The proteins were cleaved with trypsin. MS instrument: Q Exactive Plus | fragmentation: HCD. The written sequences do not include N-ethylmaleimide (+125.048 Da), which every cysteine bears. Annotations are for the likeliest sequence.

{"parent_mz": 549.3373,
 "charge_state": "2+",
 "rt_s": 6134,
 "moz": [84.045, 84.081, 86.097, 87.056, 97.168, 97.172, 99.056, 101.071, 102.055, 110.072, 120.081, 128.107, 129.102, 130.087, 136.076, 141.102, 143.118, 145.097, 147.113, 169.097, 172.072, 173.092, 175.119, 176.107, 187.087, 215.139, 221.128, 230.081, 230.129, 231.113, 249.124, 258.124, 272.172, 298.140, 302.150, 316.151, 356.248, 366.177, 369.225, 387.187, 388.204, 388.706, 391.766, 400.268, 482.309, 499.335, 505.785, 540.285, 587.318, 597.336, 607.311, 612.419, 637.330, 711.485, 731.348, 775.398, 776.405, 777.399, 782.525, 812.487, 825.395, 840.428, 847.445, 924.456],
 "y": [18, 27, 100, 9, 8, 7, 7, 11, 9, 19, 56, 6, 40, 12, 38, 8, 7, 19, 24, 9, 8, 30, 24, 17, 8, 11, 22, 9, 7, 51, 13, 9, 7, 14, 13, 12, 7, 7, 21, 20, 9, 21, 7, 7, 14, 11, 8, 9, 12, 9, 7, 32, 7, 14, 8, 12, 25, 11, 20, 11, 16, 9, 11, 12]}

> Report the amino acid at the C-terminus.
Arginine (R).

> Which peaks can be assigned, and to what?
175.119 is y1+, 272.172 is y2+, 400.268 is y3+, 499.335 is y4+, 612.419 is y5+, 711.485 is y6+, 356.248 is y6++, 782.525 is y7+, 391.766 is y7++, 316.151 is b3+, 387.187 is b4+, 482.309 is y4-NH3+, 298.140 is b3-H2O+, 84.081 is Imm-K-NH3, 86.097 is Imm-L/I

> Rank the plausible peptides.
* DSLAVLVKPR (99%)

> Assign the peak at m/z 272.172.
The identity of the m/z 272.172 peak is y2+: the last 2 residues (PR), charge 1+.